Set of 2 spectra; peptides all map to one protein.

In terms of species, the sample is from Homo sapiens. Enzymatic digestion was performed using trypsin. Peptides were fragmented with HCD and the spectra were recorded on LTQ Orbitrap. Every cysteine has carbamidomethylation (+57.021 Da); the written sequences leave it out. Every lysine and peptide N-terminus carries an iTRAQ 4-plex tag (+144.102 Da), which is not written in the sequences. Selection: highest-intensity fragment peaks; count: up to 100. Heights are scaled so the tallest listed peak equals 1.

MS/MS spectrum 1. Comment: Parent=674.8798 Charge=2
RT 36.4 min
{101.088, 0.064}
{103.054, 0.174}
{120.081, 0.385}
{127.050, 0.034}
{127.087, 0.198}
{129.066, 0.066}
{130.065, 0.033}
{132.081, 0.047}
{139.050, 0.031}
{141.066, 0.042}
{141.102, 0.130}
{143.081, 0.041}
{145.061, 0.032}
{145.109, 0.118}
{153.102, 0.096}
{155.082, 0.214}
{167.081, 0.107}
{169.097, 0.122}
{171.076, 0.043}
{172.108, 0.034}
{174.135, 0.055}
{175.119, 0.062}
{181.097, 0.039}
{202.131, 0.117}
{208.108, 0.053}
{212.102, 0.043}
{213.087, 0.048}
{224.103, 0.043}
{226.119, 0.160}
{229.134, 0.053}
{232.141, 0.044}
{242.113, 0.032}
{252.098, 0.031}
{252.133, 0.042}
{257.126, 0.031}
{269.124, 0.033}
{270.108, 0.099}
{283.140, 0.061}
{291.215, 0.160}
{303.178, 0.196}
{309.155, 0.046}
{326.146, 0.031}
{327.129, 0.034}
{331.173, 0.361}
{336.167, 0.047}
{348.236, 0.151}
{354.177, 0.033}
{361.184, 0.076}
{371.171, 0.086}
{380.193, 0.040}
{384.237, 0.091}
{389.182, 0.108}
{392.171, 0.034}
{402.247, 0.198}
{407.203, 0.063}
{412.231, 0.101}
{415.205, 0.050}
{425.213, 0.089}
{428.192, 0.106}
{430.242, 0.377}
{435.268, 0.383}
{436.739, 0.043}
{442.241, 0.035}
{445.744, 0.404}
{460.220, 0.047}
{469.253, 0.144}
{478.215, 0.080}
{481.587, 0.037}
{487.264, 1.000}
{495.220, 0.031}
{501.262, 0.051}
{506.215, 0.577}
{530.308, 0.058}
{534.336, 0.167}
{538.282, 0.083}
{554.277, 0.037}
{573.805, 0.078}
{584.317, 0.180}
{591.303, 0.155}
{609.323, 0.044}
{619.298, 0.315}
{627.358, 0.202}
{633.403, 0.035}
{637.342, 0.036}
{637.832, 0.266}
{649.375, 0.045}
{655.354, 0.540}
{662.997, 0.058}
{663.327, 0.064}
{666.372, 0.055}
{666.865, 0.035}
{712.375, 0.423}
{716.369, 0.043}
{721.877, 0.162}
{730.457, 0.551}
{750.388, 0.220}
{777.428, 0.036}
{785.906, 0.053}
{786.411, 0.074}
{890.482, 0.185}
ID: SCNIPVVSGK
How sure: 0.99
Peak identities:
m/z 145.109: cleaved tag
m/z 232.141: b(1)
m/z 291.215: y(1)
m/z 348.236: y(2)
m/z 392.171: b(2)
m/z 435.268: y(3)
m/z 478.215: a(3)
m/z 506.215: b(3)
m/z 534.336: y(4)
m/z 591.303: a(4)
m/z 619.298: b(4)
m/z 633.403: y(5)
m/z 730.457: y(6)

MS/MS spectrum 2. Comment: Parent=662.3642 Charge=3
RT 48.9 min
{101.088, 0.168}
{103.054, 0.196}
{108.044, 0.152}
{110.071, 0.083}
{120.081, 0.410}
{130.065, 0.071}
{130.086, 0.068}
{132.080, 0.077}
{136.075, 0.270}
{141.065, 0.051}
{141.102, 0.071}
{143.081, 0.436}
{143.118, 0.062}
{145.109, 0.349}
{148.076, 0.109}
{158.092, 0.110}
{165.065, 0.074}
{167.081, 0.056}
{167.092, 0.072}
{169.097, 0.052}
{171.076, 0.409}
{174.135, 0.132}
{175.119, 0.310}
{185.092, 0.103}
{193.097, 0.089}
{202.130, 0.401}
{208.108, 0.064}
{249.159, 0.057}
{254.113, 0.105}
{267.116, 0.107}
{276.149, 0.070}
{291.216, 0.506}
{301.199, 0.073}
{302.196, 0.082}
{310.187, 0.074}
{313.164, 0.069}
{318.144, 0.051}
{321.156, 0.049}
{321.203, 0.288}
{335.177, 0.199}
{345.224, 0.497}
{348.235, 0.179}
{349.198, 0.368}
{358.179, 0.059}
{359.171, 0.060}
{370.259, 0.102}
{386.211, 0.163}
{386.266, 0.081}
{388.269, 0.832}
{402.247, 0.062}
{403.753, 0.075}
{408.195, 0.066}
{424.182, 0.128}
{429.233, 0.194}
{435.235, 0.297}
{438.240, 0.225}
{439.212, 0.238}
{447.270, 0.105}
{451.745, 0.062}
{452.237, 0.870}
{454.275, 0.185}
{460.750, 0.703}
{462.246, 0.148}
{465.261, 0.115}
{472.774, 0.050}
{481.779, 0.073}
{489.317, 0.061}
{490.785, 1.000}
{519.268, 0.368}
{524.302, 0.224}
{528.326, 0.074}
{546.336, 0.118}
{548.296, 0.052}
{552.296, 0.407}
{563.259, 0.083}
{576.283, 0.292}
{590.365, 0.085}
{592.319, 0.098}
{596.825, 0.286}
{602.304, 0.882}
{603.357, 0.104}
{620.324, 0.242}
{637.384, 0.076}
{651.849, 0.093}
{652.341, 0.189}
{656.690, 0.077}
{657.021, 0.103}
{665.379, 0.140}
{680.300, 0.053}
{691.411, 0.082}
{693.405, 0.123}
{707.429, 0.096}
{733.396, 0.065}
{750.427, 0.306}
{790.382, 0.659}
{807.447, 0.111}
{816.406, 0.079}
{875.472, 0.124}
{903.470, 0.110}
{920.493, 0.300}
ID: MYLIQPDSSVKPYR
How sure: 0.99
Peak identities:
m/z 136.075: imm. Y
m/z 145.109: cleaved tag
m/z 158.092: y(1)-NH3
m/z 175.119: y(1)
m/z 276.149: b(1)
m/z 321.156: y(2)-NH3
m/z 403.753: y(5)++
m/z 435.235: y(3)
m/z 439.212: b(2)
m/z 447.270: y(6)++
m/z 481.779: y(7)-H2O++
m/z 490.785: y(7)++
m/z 524.302: a(3)
m/z 546.336: internal-SSVK
m/z 548.296: y(8)++
m/z 552.296: b(3)
m/z 596.825: y(9)++
m/z 637.384: a(4)
m/z 651.849: y(10)-H2O++
m/z 652.341: y(10)-NH3++
m/z 656.690: prec-NH3+++
m/z 657.021: prec-NH3+++ iso1
m/z 665.379: b(4)
m/z 707.429: y(4)

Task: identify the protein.
Fibrinogen beta chain (FGB, P02675).

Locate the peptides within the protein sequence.
SCNIPVVSGK (230-239), MYLIQPDSSVKPYR (254-267).

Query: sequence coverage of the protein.
Covered residues: 24/491 (5%).